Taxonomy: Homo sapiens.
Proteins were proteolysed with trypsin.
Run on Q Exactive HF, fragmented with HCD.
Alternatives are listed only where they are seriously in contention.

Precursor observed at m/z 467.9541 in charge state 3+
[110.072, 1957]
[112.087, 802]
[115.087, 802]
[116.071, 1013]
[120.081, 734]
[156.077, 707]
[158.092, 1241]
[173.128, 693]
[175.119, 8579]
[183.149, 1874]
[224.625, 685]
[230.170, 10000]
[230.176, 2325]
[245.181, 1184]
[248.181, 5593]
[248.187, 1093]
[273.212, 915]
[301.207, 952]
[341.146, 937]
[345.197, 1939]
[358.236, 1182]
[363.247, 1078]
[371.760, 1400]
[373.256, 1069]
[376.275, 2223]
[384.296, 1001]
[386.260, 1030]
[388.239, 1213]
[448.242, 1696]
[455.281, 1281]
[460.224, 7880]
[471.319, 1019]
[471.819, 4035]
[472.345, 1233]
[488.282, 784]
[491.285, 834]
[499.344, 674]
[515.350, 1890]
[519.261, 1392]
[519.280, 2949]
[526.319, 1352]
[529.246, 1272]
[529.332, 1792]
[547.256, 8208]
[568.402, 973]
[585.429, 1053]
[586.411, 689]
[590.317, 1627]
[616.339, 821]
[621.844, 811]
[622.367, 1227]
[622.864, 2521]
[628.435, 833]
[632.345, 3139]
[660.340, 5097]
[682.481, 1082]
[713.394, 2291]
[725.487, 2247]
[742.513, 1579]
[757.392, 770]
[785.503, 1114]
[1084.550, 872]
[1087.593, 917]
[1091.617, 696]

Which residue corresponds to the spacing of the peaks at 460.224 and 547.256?
The residue mass of serine (S) is 87.032, which matches the gap of 87.032.

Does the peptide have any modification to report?
Affirmative: a TMT 6/10/11-plex tag on the N-terminus and a TMT 6/10/11-plex tag on K7.

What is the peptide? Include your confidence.
[+229.1629]-DDSLPIK[+229.1629]R - confident

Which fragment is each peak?
immonium R-NH3 (112.087) | y1-NH3 (158.092) | y1 (175.119) | whole tag (230.170) | b1 (345.197) | y4-NH3²⁺ (363.247) | y4²⁺ (371.760) | b2 (460.224) | y6²⁺ (471.819) | y2-NH3 (515.350) | a3 (519.261) | b3-H2O (529.246) | y7²⁺ (529.332) | b3 (547.256) | internal PIK[+229.1629] (568.402) | y3-NH3 (628.435) | a4 (632.345) | b4 (660.340) | y4-NH3 (725.487) | y4 (742.513) | b5 (757.392)

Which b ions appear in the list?
b1, b2, b3, b4 and b5.